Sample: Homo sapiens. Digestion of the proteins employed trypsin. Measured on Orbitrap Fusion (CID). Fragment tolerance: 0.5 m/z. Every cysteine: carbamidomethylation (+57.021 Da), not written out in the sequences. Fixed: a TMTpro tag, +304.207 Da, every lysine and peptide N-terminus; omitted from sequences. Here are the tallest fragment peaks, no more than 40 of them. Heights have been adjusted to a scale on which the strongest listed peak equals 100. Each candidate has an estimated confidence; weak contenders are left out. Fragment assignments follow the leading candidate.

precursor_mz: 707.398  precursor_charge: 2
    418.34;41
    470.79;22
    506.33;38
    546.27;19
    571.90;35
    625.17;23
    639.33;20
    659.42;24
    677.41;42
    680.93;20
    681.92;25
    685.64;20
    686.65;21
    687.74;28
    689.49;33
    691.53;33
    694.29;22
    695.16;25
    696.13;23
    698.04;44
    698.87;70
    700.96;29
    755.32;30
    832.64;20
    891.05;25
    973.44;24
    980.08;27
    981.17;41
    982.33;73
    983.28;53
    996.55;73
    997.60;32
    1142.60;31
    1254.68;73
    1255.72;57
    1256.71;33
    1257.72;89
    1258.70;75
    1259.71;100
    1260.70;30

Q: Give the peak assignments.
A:
755.32 y7
996.55 y9
418.34 b1
546.27 b2
659.42 b3
470.79 b6(2+)
506.33 b7(2+)
1142.60 b8
571.90 b8(2+)
997.60 y9 isotope

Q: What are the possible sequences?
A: LQLSGHAMPR (99%)

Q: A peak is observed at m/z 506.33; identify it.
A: m/z 506.33 represents b7(2+), namely the first 7 residues (LQLSGHA), charge 2+.